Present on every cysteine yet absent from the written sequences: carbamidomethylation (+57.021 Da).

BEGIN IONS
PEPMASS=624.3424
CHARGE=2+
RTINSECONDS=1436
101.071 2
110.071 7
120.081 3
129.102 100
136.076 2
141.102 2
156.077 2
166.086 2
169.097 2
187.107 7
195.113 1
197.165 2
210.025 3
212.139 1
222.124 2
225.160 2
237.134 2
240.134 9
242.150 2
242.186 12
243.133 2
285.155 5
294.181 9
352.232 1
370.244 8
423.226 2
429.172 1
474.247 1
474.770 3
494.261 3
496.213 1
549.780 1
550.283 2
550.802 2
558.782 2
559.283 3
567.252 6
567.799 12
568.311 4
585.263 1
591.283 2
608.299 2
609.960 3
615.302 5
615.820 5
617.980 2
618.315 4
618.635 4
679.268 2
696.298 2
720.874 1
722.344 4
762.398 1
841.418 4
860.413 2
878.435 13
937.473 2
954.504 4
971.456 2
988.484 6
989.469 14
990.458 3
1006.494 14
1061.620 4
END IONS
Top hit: IKQGVNNAEKF
Confidence in the match: secure
Formula: C55H90N16O17; Monoisotopic mass: 1246.6670 Da; Precursor mass error: +2.6 ppm; Bonds covered: 9 of 10; Taxon: Homo sapiens; Order taken from the database: G4-V5
Peaks accounted for:
ion	m/z
immonium Q	101.071
immonium F	120.081
y1	166.086
b2-NH3	225.160
b2	242.186
QGV internal	285.155
y2	294.181
b3-H2O	352.232
b3	370.244
y3	423.226
NNAE internal	429.172
y4	494.261
y10-NH3(2+)	559.283
y10(2+)	567.799
y5-NH3	591.283
y5	608.299
y6	722.344
y8	878.435
b9-NH3	937.473
b9	954.504
y9-H2O	988.484
y9-NH3	989.469
y9	1006.494

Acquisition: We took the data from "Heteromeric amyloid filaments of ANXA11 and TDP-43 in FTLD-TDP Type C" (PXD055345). The origin of the sample is Homo sapiens. Experimental condition: material: prefrontal cortex, sarkosyl-insoluble filament extract; clinical group: FTLD-TDP type C; extract: sarkosyl-insoluble, chymotrypsin digest; fraction: 2. Proteins were subjected to digestion with chymotrypsin. Note that the data were acquired on Q Exactive Plus with HCD fragmentation.